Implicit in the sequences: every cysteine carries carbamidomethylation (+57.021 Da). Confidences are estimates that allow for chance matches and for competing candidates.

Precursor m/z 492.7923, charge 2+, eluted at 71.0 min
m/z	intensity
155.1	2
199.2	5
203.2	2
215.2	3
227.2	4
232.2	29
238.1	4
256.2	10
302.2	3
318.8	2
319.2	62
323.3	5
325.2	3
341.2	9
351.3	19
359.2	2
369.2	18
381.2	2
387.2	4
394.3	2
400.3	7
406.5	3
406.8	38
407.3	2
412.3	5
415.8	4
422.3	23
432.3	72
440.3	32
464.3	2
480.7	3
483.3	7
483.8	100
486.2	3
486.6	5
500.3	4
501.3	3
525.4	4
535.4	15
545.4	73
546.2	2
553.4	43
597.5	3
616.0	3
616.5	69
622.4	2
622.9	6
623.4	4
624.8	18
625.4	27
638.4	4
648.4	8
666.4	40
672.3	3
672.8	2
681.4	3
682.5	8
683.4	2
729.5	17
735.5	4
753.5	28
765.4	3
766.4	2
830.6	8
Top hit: GPTLALISGR (confident)
PTMs: none | Chemical formula: C43H77N13O13 | Theoretical neutral mass: 983.5764 Da | Explained intensity: 78% | Bonds covered: 7 of 9 | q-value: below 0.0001 | Taxon: Prymnesium parvum | Neutral mass: 983.570 Da | Order not shown by the fragments: G1-P2, G9-R10
Fragment annotation:
155.1	2	b2
199.2	5	?
203.2	2	?
215.2	3	y2-NH3
227.2	4	?
232.2	29	y2
238.1	4	b3-H2O
256.2	10	b3
302.2	3	y3-NH3
318.8	2	?
319.2	62	y3
323.3	5	?
325.2	3	?
341.2	9	a4
351.3	19	b4-H2O
359.2	2	?
369.2	18	b4
381.2	2	?
387.2	4	?
394.3	2	?
400.3	7	?
406.5	3	?
406.8	38	?
407.3	2	?
412.3	5	a5
415.8	4	?
422.3	23	b5-H2O
432.3	72	y4
440.3	32	b5
464.3	2	?
480.7	3	?
483.3	7	?
483.8	100	precursor-H2O++
486.2	3	?
486.6	5	?
500.3	4	?
501.3	3	?
525.4	4	a6
535.4	15	b6-H2O
545.4	73	y5
546.2	2	?
553.4	43	b6
597.5	3	?
616.0	3	?
616.5	69	y6
622.4	2	?
622.9	6	?
623.4	4	?
624.8	18	?
625.4	27	?
638.4	4	a7
648.4	8	b7-H2O
666.4	40	b7
672.3	3	?
672.8	2	?
681.4	3	?
682.5	8	?
683.4	2	?
729.5	17	y7
735.5	4	b8-H2O
753.5	28	b8
765.4	3	?
766.4	2	?
830.6	8	y8

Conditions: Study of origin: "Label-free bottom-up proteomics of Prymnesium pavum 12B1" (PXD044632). Organism of origin: Prymnesium parvum. Conditions of this sample: strain: 12B1; material: lyophilized cell pellet; extract: tryptic peptides (urea/SDS lysate). Enzyme: trypsin. Recorded with CID fragmentation (instrument: Orbitrap Fusion). The fragment scans are low resolution (about ±0.5 m/z).